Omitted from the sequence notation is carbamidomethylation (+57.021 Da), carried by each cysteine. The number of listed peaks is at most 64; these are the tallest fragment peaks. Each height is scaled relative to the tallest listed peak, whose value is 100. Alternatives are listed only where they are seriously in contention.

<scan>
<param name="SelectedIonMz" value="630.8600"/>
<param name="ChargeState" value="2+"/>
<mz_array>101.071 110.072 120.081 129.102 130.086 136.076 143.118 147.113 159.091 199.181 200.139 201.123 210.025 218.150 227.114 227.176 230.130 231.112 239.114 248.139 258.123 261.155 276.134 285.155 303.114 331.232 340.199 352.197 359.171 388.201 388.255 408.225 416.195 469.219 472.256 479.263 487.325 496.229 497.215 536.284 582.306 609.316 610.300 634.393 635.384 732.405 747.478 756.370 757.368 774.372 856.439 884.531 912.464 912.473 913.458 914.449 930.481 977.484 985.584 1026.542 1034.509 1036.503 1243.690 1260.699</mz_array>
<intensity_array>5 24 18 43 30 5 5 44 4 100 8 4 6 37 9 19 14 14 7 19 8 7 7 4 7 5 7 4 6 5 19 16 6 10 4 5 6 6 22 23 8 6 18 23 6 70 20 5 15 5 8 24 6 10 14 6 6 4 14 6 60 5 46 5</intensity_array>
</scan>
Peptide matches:
1) QFTHIFVGLAK [99%]
PTMs: none | Elemental formula: C61H93N15O14 | Calculated monoisotopic mass: 1259.7026 Da | Precursor mass error: +2.2 ppm | Backbone bonds with an ion: 9 of 10 | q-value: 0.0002 | Measured neutral mass: 1259.705 Da
Peaks accounted for:
| m/z | ion |
|---|---|
| 101.071 | a1 |
| 110.072 | imm H |
| 120.081 | imm F |
| 129.102 | y1-H2O |
| 130.086 | y1-NH3 |
| 147.113 | y1 |
| 200.139 | y2-H2O |
| 201.123 | y2-NH3 |
| 218.150 | y2 |
| 239.114 | int. TH |
| 248.139 | a2 |
| 258.123 | b2-H2O |
| 276.134 | b2 |
| 331.232 | y3 |
| 352.197 | int. THI |
| 359.171 | b3-H2O |
| 388.255 | y4 |
| 487.325 | y5 |
| 496.229 | b4-H2O |
| 497.215 | b4-NH3 |
| 609.316 | b5-H2O |
| 610.300 | b5-NH3 |
| 634.393 | y6 |
| 747.478 | y7 |
| 757.368 | b6-NH3 |
| 856.439 | b7-NH3 |
| 884.531 | y8 |
| 912.473 | b8-H2O |
| 913.458 | b8-NH3 |
| 930.481 | b8 |
| 985.584 | y9 |
| 1026.542 | b9-NH3 |

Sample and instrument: Protein cleavage by trypsin. Source instrument: Orbitrap Fusion. These are deconvoluted peaks, so an ion of higher charge, the precursor included, can appear at its 1+ m/z.